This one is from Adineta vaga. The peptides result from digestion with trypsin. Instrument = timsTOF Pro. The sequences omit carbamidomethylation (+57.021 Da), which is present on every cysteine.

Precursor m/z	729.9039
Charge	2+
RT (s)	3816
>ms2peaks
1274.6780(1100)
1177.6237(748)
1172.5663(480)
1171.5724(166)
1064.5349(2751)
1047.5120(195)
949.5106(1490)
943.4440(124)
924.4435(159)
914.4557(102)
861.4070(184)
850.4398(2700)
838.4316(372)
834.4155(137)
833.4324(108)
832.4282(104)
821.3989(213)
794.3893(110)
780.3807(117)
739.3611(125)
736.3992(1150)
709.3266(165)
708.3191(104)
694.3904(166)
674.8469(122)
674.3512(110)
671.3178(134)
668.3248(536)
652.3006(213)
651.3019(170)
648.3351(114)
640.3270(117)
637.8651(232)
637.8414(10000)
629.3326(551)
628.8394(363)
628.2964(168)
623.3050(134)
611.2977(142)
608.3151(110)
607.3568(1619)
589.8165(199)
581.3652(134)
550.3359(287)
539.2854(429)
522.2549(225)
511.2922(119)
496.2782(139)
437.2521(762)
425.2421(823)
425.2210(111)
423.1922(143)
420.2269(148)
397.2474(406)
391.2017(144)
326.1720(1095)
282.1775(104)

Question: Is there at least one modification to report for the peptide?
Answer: None.

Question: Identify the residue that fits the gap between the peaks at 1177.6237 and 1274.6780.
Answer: The interval measures 97.0543 and matches proline (P), residue mass 97.0528.

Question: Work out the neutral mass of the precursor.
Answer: Result 1457.793 Da; calc: (m/z − 1.00728) × 2.

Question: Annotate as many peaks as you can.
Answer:
ion	m/z
y(3) +YVR	437.2521
y(4) +I	550.3359
y(5) +G	607.3568
y(6) +E	736.3992
y(7) +N	850.4398
y(8) +V	949.5106
y(9) +D	1064.5349
y(10) +L	1177.6237
y(11) +P	1274.6780
y(11) 2+	637.8414
y(12) 2+ +I	694.3904
b(3) +AIP	282.1775
y(3)-NH3	420.2269
y(7)-H2O	832.4282
y(9)-NH3	1047.5120
y(11)-H2O 2+	628.8394
y(11)-NH3 2+	629.3326
internal-PLD	326.1720
internal-PLDV	425.2421
internal-PLDVN	539.2854
internal-PLDVNE	668.3248
y(7)-H2O M+1	833.4324

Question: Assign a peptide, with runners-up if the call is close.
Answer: AIPLDVNEGIYVR
Estimated probability: 0.99
Lower-ranked matches: n/a

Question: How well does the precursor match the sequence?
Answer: The mass error is +3.7 ppm, as the calculated m/z is 729.9012.

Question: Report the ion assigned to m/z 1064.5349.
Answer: Ion: y(9). m/z: 1064.5349. Corresponds to the last 9 residues (DVNEGIYVR), charge 1+.

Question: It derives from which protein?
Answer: Major vault protein (EDS130_LOCUS38764, A0A815NKE6, Adineta ricciae), residues 378 to 390 (not unique: other genes encoding it, 12).

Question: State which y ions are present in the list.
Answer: y3, y4, y5, y6, y7, y8, y9, y10, y11 and y12.